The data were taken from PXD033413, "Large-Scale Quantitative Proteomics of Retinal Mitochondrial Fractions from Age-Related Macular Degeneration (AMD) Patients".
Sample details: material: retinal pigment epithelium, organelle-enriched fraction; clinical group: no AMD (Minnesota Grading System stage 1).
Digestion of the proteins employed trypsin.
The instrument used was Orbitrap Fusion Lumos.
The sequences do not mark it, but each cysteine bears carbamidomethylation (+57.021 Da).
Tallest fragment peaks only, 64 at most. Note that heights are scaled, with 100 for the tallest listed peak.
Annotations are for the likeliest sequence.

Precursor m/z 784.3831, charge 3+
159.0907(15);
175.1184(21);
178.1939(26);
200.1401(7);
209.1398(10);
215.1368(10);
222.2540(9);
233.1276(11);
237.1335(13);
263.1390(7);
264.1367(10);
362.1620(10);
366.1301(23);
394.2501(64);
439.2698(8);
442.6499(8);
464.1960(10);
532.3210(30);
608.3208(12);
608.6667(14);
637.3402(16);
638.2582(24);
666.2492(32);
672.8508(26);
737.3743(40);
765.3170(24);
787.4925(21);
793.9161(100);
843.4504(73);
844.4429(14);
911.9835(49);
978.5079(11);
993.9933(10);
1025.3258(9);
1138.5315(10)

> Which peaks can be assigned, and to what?
175.1184 is y1 +R, 532.3210 is y4 +PFI, 787.4925 is y6 +VR, 394.2501 is y6++, 637.3402 is y11++, 672.8508 is y12++ +A, 737.3743 is y13++ +E, 793.9161 is y14++ +L, 843.4504 is y15++ +V, 911.9835 is y16++ +H, 366.1301 is b3 +SDY, 666.2492 is b5 +YH, 765.3170 is b6 +V, 638.2582 is a5, 209.1398 is int HV-CO, 237.1335 is int HV

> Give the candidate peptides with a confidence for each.
SDYYHVLEAANEGDVRPFIR (prob. 99%)

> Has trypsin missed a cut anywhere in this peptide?
None were missed.

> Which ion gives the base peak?
The signal at m/z 793.9161 corresponds to y14++, namely the last 14 residues (LEAANEGDVRPFIR), charge 2+.

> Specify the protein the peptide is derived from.
Protein adenylyltransferase FICD (FICD, Q9BVA6), residues 397 to 416.